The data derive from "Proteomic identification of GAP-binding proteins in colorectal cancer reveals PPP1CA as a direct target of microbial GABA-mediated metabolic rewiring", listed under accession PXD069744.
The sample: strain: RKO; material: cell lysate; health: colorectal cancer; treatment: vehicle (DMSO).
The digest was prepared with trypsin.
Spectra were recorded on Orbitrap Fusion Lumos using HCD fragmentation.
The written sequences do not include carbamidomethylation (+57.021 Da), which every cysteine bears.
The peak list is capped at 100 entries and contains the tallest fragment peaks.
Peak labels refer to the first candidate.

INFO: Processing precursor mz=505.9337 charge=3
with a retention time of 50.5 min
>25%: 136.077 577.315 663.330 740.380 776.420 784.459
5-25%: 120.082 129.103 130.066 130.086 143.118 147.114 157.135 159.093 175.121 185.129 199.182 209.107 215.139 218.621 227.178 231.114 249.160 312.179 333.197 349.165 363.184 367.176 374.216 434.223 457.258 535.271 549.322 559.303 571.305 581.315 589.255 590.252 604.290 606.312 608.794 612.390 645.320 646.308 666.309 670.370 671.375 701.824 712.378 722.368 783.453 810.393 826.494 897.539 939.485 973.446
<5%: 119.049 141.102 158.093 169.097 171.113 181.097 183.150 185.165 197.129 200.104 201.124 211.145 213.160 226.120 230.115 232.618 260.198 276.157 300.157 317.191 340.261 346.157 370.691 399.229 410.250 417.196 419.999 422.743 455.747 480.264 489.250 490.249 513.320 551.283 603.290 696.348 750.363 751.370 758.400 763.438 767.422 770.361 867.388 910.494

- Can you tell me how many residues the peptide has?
  The peptide is 15 residues long.

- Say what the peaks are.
  m/z 175.12: y1
m/z 363.18: y3
m/z 434.22: y4
m/z 535.27: y5
m/z 606.31: y6
m/z 663.33: y7
m/z 776.42: y8
m/z 939.49: y9
m/z 209.11: b2
m/z 367.18: b4
m/z 232.62: b5++
m/z 577.32: b6
m/z 740.38: b7
m/z 370.69: b7++
m/z 910.49: b9
m/z 455.75: b9++
m/z 158.09: y1-NH3
m/z 346.16: y3-NH3
m/z 417.20: y4-NH3
m/z 645.32: y7-H2O
m/z 646.31: y7-NH3
m/z 758.40: y8-H2O
m/z 349.17: b4-H2O
m/z 559.30: b6-H2O
m/z 722.37: b7-H2O
m/z 549.32: a6
m/z 143.12: int(LG-CO)
m/z 171.11: int(LG)
m/z 183.15: int(PL-CO)
m/z 211.15: int(PL)
m/z 230.12: int(AGT)
m/z 136.08: imm. Y

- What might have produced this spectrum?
  HAGTPLYLGATAGMR, probability 99%

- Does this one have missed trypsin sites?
  Zero missed sites.

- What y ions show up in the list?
  y1, y3, y4, y5, y6, y7, y8 and y9.